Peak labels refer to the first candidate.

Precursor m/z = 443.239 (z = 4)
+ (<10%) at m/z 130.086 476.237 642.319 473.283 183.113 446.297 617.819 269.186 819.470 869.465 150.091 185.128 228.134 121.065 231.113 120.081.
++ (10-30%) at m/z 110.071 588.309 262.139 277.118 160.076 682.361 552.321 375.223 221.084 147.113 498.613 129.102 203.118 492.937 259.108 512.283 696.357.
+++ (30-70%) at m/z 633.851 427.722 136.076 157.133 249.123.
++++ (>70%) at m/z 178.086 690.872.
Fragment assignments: y1 +K (147.11), y2 +D (262.14), y3 +I (375.22), y4 +H (512.28), y7 +PPL (819.47), y9++ +QR (552.32), y10++ +Y (633.85), y11++ +N (690.87), y12+++ +L (498.61), b2 +[Acetyl]-YA (277.12), b7++ (476.24), y1-H2O (129.10), y1-NH3 (130.09), y11-NH3++ (682.36), b2-H2O (259.11), a1 (178.09), a2 (249.12), internal AL-CO (157.13), internal AL (185.13), internal LN (228.13), immonium H (110.07), immonium Y (136.08)
Best match: [Acetyl]-YALNYQRPPLHIDK
Probability: 70%
Runners-up: something else 30%

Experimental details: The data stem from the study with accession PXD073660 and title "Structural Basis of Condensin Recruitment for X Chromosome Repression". Species of origin: Caenorhabditis elegans. The sample: treatment: BS3 cross-linking; dose: 0.5 mM BS3; extract: in-gel trypsin digest of cross-linked bands. Proteolytic enzyme: trypsin. MS/MS acquired on Orbitrap Ascend.